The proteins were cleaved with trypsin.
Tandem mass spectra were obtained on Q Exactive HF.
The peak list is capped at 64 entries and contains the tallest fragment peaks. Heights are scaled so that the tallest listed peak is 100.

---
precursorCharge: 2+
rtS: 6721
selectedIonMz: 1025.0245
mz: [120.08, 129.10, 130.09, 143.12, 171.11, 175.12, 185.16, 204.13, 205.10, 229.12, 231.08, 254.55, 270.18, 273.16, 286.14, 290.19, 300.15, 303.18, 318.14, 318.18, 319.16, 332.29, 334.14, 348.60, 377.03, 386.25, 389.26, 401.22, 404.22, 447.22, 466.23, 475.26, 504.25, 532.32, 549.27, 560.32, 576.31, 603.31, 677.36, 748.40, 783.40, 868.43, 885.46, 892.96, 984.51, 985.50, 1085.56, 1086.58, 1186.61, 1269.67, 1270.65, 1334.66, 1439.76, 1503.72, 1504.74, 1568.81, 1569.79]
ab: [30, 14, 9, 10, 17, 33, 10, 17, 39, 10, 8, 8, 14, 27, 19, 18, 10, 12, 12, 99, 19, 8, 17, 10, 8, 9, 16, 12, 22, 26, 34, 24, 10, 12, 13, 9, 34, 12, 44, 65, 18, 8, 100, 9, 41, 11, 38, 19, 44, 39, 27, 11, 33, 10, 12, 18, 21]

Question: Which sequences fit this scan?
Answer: {"FGIVEGLM(+15.99)TTVHATTATQR": 0.99}

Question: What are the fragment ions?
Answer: immonium F = 120.08, int GI-CO = 143.12, int GI = 171.11, y1 = 175.12, b2 = 205.10, int VE = 229.12, int GIV = 270.18, int VEG = 286.14, a3 = 290.19, int EGL = 300.15, y2 = 303.18, b3 = 318.18, y3 = 404.22, y4 = 475.26, y5 = 576.31, b6 = 603.31, y6 = 677.36, y7 = 748.40, y8-NH3 = 868.43, y8 = 885.46, y9 = 984.51, y10 = 1085.56, y11 = 1186.61, y14-CH4SO = 1439.76, y15-CH4SO = 1568.81

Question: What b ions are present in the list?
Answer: b2, b3 and b6.

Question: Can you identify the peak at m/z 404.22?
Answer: m/z 404.22 represents y3, namely the last 3 residues (TQR), charge 1+.

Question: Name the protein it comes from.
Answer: Glyceraldehyde-3-phosphate dehydrogenase (gapA, B4EXT7, Proteus mirabilis), residues 166 to 184.